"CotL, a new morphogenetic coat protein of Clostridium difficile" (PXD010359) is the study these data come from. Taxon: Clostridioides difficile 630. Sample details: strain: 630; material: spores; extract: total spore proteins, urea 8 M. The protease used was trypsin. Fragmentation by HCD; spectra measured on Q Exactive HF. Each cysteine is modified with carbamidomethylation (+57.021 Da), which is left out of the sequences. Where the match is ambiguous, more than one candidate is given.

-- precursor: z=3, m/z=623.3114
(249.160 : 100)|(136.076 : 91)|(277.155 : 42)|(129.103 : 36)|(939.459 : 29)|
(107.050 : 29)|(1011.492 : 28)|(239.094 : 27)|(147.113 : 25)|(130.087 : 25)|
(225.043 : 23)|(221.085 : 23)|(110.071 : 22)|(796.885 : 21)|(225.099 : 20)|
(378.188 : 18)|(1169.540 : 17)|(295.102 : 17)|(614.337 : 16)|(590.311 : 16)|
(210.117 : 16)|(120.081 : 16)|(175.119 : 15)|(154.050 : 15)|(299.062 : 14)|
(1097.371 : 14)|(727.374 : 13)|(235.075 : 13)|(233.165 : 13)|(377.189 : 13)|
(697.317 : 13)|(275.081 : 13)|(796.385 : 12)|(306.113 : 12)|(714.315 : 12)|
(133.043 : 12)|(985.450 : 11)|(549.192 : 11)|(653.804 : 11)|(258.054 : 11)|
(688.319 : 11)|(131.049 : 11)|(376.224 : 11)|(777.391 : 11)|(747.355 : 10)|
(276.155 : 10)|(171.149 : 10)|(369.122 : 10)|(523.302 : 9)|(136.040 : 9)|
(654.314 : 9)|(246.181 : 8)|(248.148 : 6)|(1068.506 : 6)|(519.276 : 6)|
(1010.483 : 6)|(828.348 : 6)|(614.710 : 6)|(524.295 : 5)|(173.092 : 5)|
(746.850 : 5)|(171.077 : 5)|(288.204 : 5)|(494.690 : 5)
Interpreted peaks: y1+ +K 147.11; y2+ +E 276.16; y5+ +GSV 519.28; y6+ +A 590.31; y7+ +H 727.37; y9+ +PD 939.46; y10+ +E 1068.51; y11+ +T 1169.54; y12++ +H 653.80; y13++ +S 697.32; y14++ +V 746.85; y15++ +V 796.39; b2+ +YI 277.16; b3+ +V 376.22; b14++ 747.36; b15++ +V 796.89; y1-H2O+ 129.10; y1-NH3+ 130.09; y13-H2O++ 688.32; a2+ 249.16; int. SH 225.10; immonium H 110.07; immonium Y 136.08
Likeliest peptide: YIVVSHTEPDHAGSVEK - near certain, 99%
Modifications: none | Formula: C82H126N22O28 | Calculated monoisotopic mass: 1866.9112 Da | Intensity explained: 52% | Bond coverage: 13 of 16 | Protein match: Oxidoreductase (CD630_16230, Q186H7) | Taxon: Clostridioides difficile | Observed mass: 1866.912 Da | Specificity: one end was not made by the enzyme | Order not shown by the fragments: Y1-I2, P9-D10, G13-S14